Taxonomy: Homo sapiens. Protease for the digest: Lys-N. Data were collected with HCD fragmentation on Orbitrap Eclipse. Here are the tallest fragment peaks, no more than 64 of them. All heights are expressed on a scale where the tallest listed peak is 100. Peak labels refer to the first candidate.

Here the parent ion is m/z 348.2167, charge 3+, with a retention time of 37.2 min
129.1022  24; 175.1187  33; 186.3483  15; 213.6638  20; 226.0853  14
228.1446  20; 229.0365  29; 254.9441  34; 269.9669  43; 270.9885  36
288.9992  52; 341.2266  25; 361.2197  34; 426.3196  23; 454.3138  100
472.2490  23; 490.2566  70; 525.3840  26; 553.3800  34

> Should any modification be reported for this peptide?
None.

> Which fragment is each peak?
ion	m/z
y1	175.12
b2	228.14
b3	341.23
y3	361.22
a4	426.32
b4	454.31
y4-18	472.25
y4	490.26
a5	525.38
b5	553.38

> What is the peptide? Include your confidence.
ARLLVESVR (very high)